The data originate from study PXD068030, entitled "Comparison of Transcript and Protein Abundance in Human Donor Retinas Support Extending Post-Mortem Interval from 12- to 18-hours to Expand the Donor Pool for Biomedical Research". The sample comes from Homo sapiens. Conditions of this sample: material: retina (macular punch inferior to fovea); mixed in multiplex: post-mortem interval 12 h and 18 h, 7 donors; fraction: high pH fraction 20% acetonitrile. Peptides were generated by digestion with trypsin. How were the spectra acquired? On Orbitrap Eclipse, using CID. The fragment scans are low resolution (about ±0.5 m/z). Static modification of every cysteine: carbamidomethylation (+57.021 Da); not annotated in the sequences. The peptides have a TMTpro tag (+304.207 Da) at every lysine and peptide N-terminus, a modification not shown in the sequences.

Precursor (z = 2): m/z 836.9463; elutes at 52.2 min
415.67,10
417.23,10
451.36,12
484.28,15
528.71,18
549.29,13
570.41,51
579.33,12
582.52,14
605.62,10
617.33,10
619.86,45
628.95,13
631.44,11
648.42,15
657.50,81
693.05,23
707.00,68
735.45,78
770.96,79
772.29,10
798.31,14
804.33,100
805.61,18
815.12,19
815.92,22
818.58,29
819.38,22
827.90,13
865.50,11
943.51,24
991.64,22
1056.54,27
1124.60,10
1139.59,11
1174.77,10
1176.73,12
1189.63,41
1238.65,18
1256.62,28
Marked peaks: 417.23 = y5 | 617.33 = y7 +TV | 1124.60 = y12 | 549.29 = b2 +ED | 943.51 = b6 | 1056.54 = b7 +L | 579.33 = b8 2+ +T | 1256.62 = b9 +V | 628.95 = b9 2+ | 657.50 = b10 2+ +G | 707.00 = b11 2+ +V | 735.45 = b12 2+ +G | 770.96 = b13 2+ +A | 1139.59 = b8-H2O | 1238.65 = b9-H2O | 827.90 = p-H2O 2+
Leading candidate: EDGSHILTVGVGAN
Match confidence: confident, 99%
Modifications: only the fixed ones | Elemental formula: C65[13C]7H118N18[15N]2O25 | Monoisotopic mass: 1671.8753 Da | Matched intensity: 47% | Bonds covered: 9 of 13 | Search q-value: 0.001 | Organism: Homo sapiens | Precursor neutral mass: 1671.878 Da